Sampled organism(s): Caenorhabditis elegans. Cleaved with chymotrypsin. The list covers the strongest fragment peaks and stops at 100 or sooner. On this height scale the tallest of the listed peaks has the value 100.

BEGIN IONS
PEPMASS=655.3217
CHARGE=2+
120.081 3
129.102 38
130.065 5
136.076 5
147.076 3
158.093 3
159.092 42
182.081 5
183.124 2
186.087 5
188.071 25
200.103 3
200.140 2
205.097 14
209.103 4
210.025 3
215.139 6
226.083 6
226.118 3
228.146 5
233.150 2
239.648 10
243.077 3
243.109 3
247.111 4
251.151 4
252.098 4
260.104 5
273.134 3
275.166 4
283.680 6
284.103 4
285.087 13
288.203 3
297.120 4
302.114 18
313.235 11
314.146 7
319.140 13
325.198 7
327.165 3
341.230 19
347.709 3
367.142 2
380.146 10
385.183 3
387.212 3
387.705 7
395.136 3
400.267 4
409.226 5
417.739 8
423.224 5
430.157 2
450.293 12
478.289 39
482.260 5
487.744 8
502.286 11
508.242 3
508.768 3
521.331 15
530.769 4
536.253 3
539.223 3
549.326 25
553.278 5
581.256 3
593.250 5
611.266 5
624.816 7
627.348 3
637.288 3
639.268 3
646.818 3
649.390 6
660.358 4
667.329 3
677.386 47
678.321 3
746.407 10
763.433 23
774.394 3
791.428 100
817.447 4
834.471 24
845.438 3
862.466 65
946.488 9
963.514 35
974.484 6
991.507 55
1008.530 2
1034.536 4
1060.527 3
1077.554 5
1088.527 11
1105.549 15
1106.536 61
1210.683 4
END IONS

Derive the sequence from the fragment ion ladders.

Precursor m/z 655.3217, charge 2+, neutral mass 1308.629 Da.

b ions, from the N-terminus, starting at a proton (1.007):
b2 228.146: +227.139 = a gap that could be A + R, or L/I + N, or Q + V
b3 341.230: +113.084 = L/I
b4 478.289: +137.059 = H
b5 549.326: +71.037 = A
b6 677.386: +128.060 = Q
b7 791.428: +114.042 = N
b8 862.466: +71.038 = A
b9 991.507: +129.041 = E
b10 1105.549: +114.042 = N
Spacing between the final b ion and MH+ minus water: 186.08 = W

The steps fix {227.139}LHAQNAENW, where a mass stands for residues that they leave open. L stands for leucine or isoleucine, which have the same mass.

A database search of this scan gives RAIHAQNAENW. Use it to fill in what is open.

227.139 Da is RA, whose residues add up to 227.138.
Its calculated mass is 1308.632 Da, and the precursor gives 1308.629.

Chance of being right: 0.99
Annotated peaks: 791.43 (b7); 862.47 (b8); 991.51 (b9); 677.39 (b6); 159.09 (Imm-W); 478.29 (b4); 963.51 (a9); 549.33 (b5); 834.47 (a8); 763.43 (a7); 341.23 (b3); 302.11 (y2-NH3); 521.33 (a5); 1105.55 (b10); 205.10 (y1); 319.14 (y2); 450.29 (a4); 313.24 (a3); 1088.53 (b10-NH3); 487.74 (b9-NH3²⁺); 387.71 (b7-NH3²⁺); 314.15 (AQN internal); 649.39 (a6); 974.48 (b9-NH3); 1077.55 (a10); 186.09 (NA internal); 228.15 (b2); 423.22 (b8-NH3²⁺); 553.28 (b10²⁺); 275.17 (b5²⁺); 660.36 (b6-NH3); 251.15 (IH internal); 209.10 (HA internal); 387.21 (b7-H2O²⁺); 243.11 (QN internal); 385.18 (AQNA internal); 200.10 (AQ internal); 774.39 (b7-NH3); 158.09 (NA-CO internal); 845.44 (b8-NH3)